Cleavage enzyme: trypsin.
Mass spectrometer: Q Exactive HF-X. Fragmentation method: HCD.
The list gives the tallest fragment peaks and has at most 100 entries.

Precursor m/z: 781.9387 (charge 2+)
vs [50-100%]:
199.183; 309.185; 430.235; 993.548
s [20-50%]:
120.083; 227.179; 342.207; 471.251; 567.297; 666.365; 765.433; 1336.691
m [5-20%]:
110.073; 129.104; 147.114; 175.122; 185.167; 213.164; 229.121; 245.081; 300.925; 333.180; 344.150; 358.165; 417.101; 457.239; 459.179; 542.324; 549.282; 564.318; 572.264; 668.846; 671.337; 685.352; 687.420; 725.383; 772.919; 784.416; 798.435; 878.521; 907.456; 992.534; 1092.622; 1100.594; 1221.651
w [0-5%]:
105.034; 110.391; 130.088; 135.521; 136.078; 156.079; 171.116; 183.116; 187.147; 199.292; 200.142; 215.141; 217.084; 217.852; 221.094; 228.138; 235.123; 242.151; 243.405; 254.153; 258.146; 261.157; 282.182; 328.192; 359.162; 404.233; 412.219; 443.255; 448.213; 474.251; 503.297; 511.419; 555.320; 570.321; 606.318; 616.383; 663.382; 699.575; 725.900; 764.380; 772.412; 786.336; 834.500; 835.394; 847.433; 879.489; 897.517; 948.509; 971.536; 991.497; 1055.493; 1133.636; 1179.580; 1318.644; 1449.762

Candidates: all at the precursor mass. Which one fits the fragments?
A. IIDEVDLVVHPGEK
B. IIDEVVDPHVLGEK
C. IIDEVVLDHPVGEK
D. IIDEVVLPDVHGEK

A; IIDEVDLVVHPGEK.

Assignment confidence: 99%
Peaks accounted for: 147.114 y1; 333.180 y3; 430.235 y4; 567.297 y5; 666.365 y6; 765.433 y7; 878.521 y8; 993.548 y9; 1092.622 y10; 1221.651 y11; 1336.691 y12; 668.846 y12++; 1449.762 y13; 725.383 y13++; 227.179 b2; 342.207 b3; 471.251 b4; 570.321 b5; 685.352 b6; 798.435 b7; 1133.636 b10; 129.104 y1-H2O; 130.088 y1-NH3; 258.146 y2-H2O; 412.219 y4-H2O; 549.282 y5-H2O; 879.489 b8-H2O; 199.183 a2; 443.255 a4; 542.324 a5; 185.167 int(LV-CO); 213.164 int(LV); 217.084 int(DE-CO); 229.121 int(ID); 235.123 int(HP); 245.081 int(DE); 328.192 int(VDL); 344.150 int(DEV); 358.165 int(IDE); 459.179 int(DEVD); 110.073 immonium H